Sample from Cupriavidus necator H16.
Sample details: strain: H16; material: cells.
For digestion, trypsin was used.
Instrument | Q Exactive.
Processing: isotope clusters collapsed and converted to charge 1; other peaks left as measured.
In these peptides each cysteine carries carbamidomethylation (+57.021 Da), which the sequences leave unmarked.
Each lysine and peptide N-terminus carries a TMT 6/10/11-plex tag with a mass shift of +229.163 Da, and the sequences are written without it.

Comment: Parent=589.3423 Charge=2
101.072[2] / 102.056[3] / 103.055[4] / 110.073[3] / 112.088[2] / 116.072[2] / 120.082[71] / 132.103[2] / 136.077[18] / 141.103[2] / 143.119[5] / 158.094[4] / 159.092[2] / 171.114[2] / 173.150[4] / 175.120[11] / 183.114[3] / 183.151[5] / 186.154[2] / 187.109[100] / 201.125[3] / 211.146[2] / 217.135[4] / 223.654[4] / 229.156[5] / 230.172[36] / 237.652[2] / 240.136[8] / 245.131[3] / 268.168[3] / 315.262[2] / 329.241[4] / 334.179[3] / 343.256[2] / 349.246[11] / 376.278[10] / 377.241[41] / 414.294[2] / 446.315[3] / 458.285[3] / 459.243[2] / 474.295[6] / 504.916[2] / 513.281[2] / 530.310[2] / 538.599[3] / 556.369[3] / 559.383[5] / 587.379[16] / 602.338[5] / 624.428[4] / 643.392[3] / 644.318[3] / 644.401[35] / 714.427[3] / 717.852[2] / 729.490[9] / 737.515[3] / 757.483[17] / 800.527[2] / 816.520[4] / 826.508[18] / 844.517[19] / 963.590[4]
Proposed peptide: FPIGISFPA
Estimated confidence: 0.99
Competing matches: none close
Modified residues: only the fixed ones; Formula: C56[13C]4H89N10[15N]O13; Theoretical neutral mass: 1176.6746 Da; Mass error: -3.9 ppm; Explained intensity: 74%; Protein's organism: Cupriavidus necator; Cleavage: one end was not made by the enzyme
Peaks accounted for: 120.08 = F immonium, 143.12 = internal-IG-CO, 171.11 = internal-IG, 183.11 = internal-IS-H2O, 183.15 = internal-PI-CO, 187.11 = y2+, 201.13 = internal-IS, 211.15 = internal-PI, 217.14 = internal-FP-CO, 230.17 = tag ion, 245.13 = internal-FP, 268.17 = internal-PIG, 334.18 = y3+, 349.25 = a1+, 377.24 = b1+, 474.30 = b2+, 559.38 = a3+, 587.38 = b3+, 644.40 = b4+, 729.49 = a5+, 757.48 = b5+, 816.52 = a6+, 826.51 = b6-H2O+, 844.52 = b6+